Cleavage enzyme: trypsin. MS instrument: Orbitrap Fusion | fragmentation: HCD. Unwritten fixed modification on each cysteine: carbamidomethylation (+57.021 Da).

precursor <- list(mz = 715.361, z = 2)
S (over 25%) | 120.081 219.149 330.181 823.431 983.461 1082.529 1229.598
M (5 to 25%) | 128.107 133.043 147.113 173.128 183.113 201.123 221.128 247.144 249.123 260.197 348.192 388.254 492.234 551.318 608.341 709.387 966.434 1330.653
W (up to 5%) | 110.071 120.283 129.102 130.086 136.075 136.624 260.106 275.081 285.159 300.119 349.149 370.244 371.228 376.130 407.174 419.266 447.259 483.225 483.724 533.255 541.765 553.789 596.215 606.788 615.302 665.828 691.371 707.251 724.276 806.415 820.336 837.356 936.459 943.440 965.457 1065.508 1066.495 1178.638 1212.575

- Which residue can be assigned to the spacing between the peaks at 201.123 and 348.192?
  For a gap of 147.069, the match is phenylalanine (F), with residue mass 147.068.

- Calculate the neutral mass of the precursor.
  Neutral mass: 1428.707 Da; formula: (m/z − 1.00728) × 2.

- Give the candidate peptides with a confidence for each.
  VTFVCNTGYQLK
Estimated confidence: high
Alternatives: nothing close

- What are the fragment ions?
  F immonium = 120.081, y1-H2O = 129.102, y1-NH3 = 130.086, C(cam) immonium = 133.043, Y immonium = 136.075, y1 = 147.113, a2 = 173.128, b2-H2O = 183.113, b2 = 201.123, int. FV-CO = 219.149, int. TF-CO = 221.128, int. FV = 247.144, int. TF = 249.123, int. VC = 260.106, y2 = 260.197, int. CN = 275.081, b3-H2O = 330.181, b3 = 348.192, int. GYQ = 349.149, y3-H2O = 370.244, y3-NH3 = 371.228, int. CNT = 376.130, y3 = 388.254, int. FVC = 407.174, a4 = 419.266, b4 = 447.259, y8-H2O 2+ = 483.225, y8-NH3 2+ = 483.724, y8 2+ = 492.234, y9-NH3 2+ = 533.255, y9 2+ = 541.765, y4 = 551.318, y10-NH3 2+ = 606.788, y5 = 608.341, y10 2+ = 615.302, y11 2+ = 665.828, y6-H2O = 691.371, y6 = 709.387, y7 = 823.431, y8-H2O = 965.457, y8-NH3 = 966.434, y8 = 983.461, y9-NH3 = 1065.508, y9 = 1082.529, y10-NH3 = 1212.575, y10 = 1229.598, y11 = 1330.653